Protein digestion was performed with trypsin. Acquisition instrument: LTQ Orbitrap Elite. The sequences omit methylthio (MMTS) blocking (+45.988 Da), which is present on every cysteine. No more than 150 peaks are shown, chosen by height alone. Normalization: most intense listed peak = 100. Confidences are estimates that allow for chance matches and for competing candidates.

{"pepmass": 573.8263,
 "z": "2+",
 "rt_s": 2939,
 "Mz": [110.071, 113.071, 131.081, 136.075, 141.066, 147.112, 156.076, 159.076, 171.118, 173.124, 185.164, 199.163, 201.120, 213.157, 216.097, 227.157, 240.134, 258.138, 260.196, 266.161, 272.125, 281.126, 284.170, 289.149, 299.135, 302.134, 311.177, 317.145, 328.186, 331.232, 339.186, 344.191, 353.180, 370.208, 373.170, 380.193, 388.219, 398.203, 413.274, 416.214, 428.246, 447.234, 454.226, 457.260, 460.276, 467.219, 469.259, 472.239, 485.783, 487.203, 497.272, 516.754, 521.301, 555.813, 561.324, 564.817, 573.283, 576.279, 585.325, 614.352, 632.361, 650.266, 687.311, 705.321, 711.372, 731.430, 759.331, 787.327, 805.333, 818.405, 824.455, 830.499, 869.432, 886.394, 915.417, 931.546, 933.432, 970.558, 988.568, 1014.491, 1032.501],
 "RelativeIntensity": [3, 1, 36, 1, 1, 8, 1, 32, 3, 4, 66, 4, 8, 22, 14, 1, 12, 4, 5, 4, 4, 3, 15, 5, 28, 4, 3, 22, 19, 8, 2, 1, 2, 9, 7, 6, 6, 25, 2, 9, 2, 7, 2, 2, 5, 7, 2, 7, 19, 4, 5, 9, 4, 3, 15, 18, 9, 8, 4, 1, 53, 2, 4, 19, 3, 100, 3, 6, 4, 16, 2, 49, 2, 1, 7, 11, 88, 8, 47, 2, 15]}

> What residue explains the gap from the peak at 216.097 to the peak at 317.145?
Observed difference: 101.048. Matching residue: threonine (T). Residue mass: 101.048.

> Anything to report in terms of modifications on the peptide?
Modifications to report: none.

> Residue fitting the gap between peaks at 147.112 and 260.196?
The gap amounts to 113.084; the matching residue is leucine or isoleucine (L/I) at residue mass 113.084.

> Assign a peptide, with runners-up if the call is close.
SAGTVVATEAIK
Est. probability: 0.90

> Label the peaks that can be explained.
131.081 -> a2 | 141.066 -> b2-H2O | 147.112 -> y1 | 159.076 -> b2 | 216.097 -> b3 | 260.196 -> y2 | 289.149 -> a4 | 299.135 -> b4-H2O | 302.134 -> int(ATE) | 317.145 -> b4 | 331.232 -> y3 | 373.170 -> int(ATEA) | 388.219 -> a5 | 398.203 -> b5-H2O | 416.214 -> b5 | 460.276 -> y4 | 485.783 -> y10-H2O^2+ | 497.272 -> b6-H2O | 521.301 -> y11-H2O^2+ | 561.324 -> y5 | 564.817 -> p-H2O^2+ | 614.352 -> y6-H2O | 632.361 -> y6 | 731.430 -> y7 | 830.499 -> y8 | 869.432 -> b10-H2O | 931.546 -> y9 | 970.558 -> y10-H2O | 988.568 -> y10

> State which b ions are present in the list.
b2, b3, b4 and b5.